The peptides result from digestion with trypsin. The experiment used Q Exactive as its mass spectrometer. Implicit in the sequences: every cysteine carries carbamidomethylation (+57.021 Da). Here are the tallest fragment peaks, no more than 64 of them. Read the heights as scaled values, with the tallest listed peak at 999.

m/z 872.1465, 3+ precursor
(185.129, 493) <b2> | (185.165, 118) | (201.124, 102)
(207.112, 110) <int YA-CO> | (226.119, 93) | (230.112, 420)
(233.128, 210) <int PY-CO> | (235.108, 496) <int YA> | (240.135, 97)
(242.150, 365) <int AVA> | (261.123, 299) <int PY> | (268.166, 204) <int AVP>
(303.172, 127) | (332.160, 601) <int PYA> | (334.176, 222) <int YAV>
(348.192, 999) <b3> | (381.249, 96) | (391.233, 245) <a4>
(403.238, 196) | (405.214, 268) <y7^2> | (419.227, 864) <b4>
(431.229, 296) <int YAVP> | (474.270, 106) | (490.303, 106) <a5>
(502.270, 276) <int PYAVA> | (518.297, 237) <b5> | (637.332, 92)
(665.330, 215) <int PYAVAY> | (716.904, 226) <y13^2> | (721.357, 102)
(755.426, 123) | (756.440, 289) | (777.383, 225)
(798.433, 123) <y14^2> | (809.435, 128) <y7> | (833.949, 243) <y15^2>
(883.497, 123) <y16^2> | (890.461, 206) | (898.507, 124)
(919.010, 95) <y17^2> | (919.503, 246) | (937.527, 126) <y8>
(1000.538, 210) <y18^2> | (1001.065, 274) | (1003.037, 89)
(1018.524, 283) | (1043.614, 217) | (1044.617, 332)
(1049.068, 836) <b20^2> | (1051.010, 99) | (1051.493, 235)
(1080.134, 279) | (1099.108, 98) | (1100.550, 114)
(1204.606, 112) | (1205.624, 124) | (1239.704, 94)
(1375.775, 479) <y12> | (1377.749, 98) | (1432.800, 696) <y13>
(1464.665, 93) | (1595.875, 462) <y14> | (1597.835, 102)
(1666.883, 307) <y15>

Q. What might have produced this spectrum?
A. ALYAVPYAVAYGPELVKAYGLVMR - 0.99